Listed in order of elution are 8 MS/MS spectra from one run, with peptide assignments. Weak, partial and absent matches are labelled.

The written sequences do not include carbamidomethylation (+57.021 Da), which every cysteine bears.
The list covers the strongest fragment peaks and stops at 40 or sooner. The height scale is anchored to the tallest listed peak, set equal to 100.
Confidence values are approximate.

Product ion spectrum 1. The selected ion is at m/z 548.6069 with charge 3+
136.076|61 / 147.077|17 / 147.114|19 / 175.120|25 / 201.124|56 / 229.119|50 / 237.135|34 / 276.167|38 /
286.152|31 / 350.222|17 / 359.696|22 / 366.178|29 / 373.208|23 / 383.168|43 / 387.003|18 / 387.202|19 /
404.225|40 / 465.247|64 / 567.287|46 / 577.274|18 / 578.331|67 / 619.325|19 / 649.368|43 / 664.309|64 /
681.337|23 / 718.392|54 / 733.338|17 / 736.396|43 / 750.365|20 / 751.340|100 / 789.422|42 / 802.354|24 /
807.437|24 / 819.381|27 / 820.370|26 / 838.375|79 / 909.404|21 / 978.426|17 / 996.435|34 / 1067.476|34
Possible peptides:
1. VEVHIASASS[Dehydrated]NYQTR - moderate
2. VEVHIASAS[Dehydrated]SNYQTR - very low
Fragment annotation, assuming the first: 136.076 -> Y immonium; 175.120 -> y1; 201.124 -> a2; 229.119 -> b2; 237.135 -> internal VH; 276.167 -> y2; 350.222 -> internal VHI; 359.696 -> b7-H2O++; 366.178 -> internal EVH; 387.202 -> y3-NH3; 404.225 -> y3; 465.247 -> b4; 567.287 -> y4; 578.331 -> b5; 649.368 -> b6; 664.309 -> y5-NH3; 681.337 -> y5; 718.392 -> b7-H2O; 736.396 -> b7; 789.422 -> b8-H2O; 807.437 -> b8; 819.381 -> y7-H2O; 978.426 -> y9-NH3

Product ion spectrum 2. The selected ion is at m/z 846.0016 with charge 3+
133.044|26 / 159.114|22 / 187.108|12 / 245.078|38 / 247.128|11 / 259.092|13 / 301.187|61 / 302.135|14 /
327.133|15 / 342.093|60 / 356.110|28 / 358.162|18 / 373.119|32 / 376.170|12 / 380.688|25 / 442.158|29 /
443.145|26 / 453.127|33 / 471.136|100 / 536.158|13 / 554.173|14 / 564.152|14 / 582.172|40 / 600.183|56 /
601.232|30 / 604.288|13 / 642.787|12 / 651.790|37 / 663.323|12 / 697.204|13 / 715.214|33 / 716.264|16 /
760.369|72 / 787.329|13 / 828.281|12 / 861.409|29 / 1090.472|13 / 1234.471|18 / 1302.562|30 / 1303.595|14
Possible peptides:
1. SVDPCDLDDGCPDNDTPTCTPGK - high
Mass error: -0.2 ppm | Termini: one end was not made by the enzyme
Fragment annotation: 133.044 -> C(cam) immonium; 159.114 -> a2; 187.108 -> b2; 301.187 -> y3; 302.135 -> b3; 327.133 -> internal PDN; 373.119 -> internal DPC; 380.688 -> y7++; 442.158 -> internal PDND; 601.232 -> internal PCDLD; 642.787 -> y12-H2O++; 651.790 -> y12++; 663.323 -> y6; 760.369 -> y7; 787.329 -> b7; 861.409 -> y8; 1090.472 -> y10; 1302.562 -> y12

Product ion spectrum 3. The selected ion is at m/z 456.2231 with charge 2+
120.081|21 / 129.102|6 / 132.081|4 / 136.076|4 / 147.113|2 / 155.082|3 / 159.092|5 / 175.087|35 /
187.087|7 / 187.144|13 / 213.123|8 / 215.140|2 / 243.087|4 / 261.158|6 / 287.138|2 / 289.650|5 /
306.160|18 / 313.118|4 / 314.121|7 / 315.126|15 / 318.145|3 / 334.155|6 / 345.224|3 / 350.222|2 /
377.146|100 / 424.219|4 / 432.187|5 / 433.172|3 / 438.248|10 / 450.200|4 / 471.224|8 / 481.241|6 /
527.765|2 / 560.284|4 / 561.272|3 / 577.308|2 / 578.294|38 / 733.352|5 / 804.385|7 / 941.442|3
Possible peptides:
1. FWPGYNK - very high
Mass error: -2.3 ppm | Termini: one end was not made by the enzyme
Fragment annotation: 120.081 -> F immonium; 129.102 -> y1-H2O; 136.076 -> Y immonium; 147.113 -> y1; 159.092 -> W immonium; 261.158 -> y2; 289.650 -> y5++; 306.160 -> a2; 318.145 -> internal PGY; 334.155 -> b2; 424.219 -> y3; 432.187 -> internal PGYN; 481.241 -> y4; 561.272 -> y5-NH3; 578.294 -> y5

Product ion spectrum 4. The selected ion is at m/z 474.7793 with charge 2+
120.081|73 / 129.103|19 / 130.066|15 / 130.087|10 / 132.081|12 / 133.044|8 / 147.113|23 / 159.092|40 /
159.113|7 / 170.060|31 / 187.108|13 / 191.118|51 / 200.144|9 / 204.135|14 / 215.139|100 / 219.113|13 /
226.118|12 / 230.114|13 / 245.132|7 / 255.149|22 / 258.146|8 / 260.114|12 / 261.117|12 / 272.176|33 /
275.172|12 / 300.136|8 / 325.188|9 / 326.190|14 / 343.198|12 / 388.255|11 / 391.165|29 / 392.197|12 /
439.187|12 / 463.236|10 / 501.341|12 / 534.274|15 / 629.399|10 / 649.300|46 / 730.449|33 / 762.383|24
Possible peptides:
1. AFTQILQK - very high
Mass error: +0.0 ppm | Termini: one end was not made by the enzyme
Fragment annotation: 120.081 -> F immonium; 129.103 -> y1-H2O; 130.087 -> y1-NH3; 147.113 -> y1; 191.118 -> a2; 219.113 -> b2; 258.146 -> y2-NH3; 275.172 -> y2; 325.188 -> internal TQI-H2O; 343.198 -> internal TQI; 388.255 -> y3; 501.341 -> y4; 629.399 -> y5; 730.449 -> y6

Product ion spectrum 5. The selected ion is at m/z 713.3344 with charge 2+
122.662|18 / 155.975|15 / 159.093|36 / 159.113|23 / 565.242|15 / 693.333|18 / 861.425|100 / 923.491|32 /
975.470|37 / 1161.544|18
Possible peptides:
1. YTWNPAIGSTCR - high
Mass error: +2.5 ppm | Termini: one end was not made by the enzyme
Fragment annotation: 159.093 -> W immonium; 565.242 -> b4; 693.333 -> y6; 861.425 -> y8; 975.470 -> y9; 1161.544 -> y10

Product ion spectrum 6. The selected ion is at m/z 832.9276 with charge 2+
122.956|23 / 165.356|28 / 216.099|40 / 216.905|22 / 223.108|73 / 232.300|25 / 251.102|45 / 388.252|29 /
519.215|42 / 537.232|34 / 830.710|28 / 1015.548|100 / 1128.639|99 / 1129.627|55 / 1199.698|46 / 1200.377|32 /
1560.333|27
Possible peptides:
1. SYNTAIEQLQEAVAK - high
Mass error: -0.6 ppm | Termini: one end was not made by the enzyme
Fragment annotation: 216.099 -> internal NT; 223.108 -> a2; 251.102 -> b2; 388.252 -> y4; 519.215 -> b5-H2O; 537.232 -> b5; 1015.548 -> y9; 1128.639 -> y10

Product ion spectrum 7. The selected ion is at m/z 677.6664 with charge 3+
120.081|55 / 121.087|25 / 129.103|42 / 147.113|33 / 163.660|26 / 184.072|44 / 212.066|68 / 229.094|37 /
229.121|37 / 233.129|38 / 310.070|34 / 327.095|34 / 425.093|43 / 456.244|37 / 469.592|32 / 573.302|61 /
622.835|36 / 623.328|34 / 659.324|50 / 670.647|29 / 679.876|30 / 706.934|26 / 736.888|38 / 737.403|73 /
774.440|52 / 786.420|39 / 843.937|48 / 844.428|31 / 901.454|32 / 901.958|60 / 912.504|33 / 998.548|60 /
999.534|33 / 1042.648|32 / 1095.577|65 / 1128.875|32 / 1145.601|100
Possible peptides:
1. NNDDVDLVFSHLQESGLK via the M+1 peak - very high
Fragment annotation: 120.081 -> F immonium; 129.103 -> y1-H2O; 147.113 -> y1; 212.066 -> b2-NH3; 229.094 -> b2; 327.095 -> b3-NH3; 456.244 -> y8++; 573.302 -> y10++; 622.835 -> y11++; 736.888 -> y13++; 774.440 -> y7; 786.420 -> y14++; 843.937 -> y15++; 901.454 -> y16++; 901.958 -> y16++ isotope; 1145.601 -> y10

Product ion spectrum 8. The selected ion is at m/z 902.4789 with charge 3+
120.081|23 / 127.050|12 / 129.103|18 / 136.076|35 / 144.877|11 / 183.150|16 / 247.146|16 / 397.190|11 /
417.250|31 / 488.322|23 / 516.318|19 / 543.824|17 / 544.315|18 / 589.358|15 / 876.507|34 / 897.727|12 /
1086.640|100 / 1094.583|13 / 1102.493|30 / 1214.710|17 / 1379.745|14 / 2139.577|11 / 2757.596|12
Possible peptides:
1. VFLGVPGN[Deamidated]QGAAGTGYQPISTVSEIIK via the M+1 peak - low
2. VFLGVPGNQGAAGTGYQPISTVSEIIK via the M+2 peak - very low
3. VFLGVPGNQ[Deamidated]GAAGTGYQPISTVSEIIK via the M+1 peak - very low
Fragment annotation, assuming the first: 120.081 -> F immonium; 129.103 -> y1-H2O; 136.076 -> Y immonium; 247.146 -> b2; 417.250 -> b4; 488.322 -> a5; 516.318 -> b5; 543.824 -> y10++; 589.358 -> y5; 876.507 -> y8; 1086.640 -> y10; 1214.710 -> y11

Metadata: Species listed for the study: Lathyrus oleraceus and Aspergillus oryzae RIB40. Recorded for this sample: material: aqueous extract of colonized pea; time: 7 days; medium: whole yellow pea (solid-state fermentation). Peptides were produced with trypsin as the protease. Mass spectrometer: Orbitrap Exploris 480.